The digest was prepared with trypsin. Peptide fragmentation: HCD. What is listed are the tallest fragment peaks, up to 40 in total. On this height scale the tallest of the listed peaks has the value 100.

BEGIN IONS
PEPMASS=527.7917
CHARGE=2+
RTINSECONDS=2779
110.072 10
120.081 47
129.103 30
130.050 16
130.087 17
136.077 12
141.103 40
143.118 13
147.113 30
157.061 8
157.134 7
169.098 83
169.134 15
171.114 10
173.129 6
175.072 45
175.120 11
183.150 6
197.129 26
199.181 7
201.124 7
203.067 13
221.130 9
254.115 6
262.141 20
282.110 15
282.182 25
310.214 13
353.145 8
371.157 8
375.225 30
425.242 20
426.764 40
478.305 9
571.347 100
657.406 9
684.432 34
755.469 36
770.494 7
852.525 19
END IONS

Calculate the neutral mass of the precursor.
Taking the proton mass 1.00728 off the m/z and then multiplying by 2 gives 1053.569 Da.

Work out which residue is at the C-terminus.
Lysine (K).

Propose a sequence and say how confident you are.
DSPALPVLDK
ID confidence: confident, 99%

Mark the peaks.
y5 at 571.347 | PA internal at 169.098 | a2 at 175.072 | y8 2+ at 426.764 | PA-CO internal at 141.103 | y7 at 755.469 | y6 at 684.432 | y1 at 147.113 | y3 at 375.225 | y1-H2O at 129.103 | PV internal at 197.129 | PAL internal at 282.182 | PVLD internal at 425.242 | y2 at 262.141 | y8 at 852.525 | y1-NH3 at 130.087 | b3-H2O at 282.110 | PV-CO internal at 169.134 | LPV internal at 310.214 | b2 at 203.067 | PALPV internal at 478.305 | b4 at 371.157 | b4-H2O at 353.145

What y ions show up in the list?
y1, y2, y3, y5, y6, y7 and y8.

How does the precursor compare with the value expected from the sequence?
The calculated m/z is 527.7926, so the error is -1.7 ppm.

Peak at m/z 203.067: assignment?
m/z 203.067 is due to b2, that is, the first 2 residues (DS), charge 1+.

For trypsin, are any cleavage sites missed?
It has none.